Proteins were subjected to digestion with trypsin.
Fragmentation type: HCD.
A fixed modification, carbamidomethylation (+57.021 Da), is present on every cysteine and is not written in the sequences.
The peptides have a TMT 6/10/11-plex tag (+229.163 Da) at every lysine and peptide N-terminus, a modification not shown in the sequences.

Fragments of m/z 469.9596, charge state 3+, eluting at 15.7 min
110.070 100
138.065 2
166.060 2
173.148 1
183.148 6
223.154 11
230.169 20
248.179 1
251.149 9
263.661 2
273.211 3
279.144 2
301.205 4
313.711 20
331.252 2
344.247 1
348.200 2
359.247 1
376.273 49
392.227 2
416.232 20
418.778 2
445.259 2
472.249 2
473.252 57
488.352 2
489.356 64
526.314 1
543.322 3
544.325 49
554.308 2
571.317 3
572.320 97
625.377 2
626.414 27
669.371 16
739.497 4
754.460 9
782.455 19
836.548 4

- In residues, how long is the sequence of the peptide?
  The peptide has 9 residues.

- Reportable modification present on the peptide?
  No modifications to list.

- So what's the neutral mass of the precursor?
  The neutral mass is 1406.857 Da, from (m/z − 1.00728) × 3.

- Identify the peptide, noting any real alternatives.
  ADGVPIHLK
Estimated confidence: high

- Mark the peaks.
  376.273 = y1; 489.356 = y2; 626.414 = y3; 313.711 = y3++; 739.497 = y4; 836.548 = y5; 418.778 = y5++; 301.205 = b1; 416.232 = b2; 473.252 = b3; 572.320 = b4; 669.371 = b5; 782.455 = b6; 359.247 = y1-NH3; 554.308 = b4-H2O; 273.211 = a1; 445.259 = a3; 544.325 = a4; 754.460 = a6; 223.154 = internal-IH-CO; 251.149 = internal-IH; 348.200 = internal-PIH; 110.070 = imm H; 230.169 = tag ion

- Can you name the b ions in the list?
  b1, b2, b3, b4, b5 and b6.

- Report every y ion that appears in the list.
  y1, y2, y3, y4 and y5.